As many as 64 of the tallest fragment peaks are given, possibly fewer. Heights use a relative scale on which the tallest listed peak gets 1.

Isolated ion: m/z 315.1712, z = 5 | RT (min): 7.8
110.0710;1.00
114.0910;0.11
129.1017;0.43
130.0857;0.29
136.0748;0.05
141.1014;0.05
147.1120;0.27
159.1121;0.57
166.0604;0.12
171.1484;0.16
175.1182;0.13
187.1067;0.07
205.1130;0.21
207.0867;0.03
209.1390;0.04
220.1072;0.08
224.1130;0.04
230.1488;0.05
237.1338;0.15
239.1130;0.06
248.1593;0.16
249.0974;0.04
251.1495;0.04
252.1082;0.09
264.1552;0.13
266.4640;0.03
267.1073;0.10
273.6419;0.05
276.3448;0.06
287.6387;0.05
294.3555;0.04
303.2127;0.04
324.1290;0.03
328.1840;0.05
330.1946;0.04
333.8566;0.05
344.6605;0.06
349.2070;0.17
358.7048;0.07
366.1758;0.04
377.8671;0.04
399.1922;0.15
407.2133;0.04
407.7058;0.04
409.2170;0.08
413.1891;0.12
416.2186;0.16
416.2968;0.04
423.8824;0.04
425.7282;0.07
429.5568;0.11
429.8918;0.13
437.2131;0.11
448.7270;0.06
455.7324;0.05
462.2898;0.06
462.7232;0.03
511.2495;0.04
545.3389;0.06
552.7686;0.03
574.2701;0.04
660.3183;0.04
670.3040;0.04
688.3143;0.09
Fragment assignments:
110.0710 → imm(H)
159.1121 → a2
129.1017 → y1-H2O
130.0857 → y1-NH3
147.1120 → y1
349.2070 → y3
248.1593 → y2
237.1338 → internal VH
429.8918 → y11^3 iso1
437.2131 → internal HEGL
429.5568 → y11^3
267.1073 → internal HE
252.1082 → internal HN
425.7282 → y7^2
187.1067 → b2
462.2898 → y4
239.1130 → internal HE-CO
230.1488 → y2-H2O
251.1495 → internal LH
249.0974 → internal HE-H2O
209.1390 → internal VH-CO
366.1758 → internal VHE
224.1130 → internal HN-CO
324.1290 → internal HEG
Candidate: SVVHEGLHNHLTTK, 99%
PTMs: none
Calculated mass: 1570.8216 Da
Error: -1.3 ppm
Cleavages seen: 7 of 13
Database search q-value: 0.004
Peptide ends: one end was not made by the enzyme
Order not shown by the fragments: S1-V2, H4-L7, H8-H10

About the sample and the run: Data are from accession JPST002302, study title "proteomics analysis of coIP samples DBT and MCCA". organism=Mus musculus. Sample conditions: genotype: wild type; treatment: anti-DBT antibody pull-down. The digest was prepared with trypsin. Tandem mass spectra were obtained on Q Exactive by means of HCD fragmentation.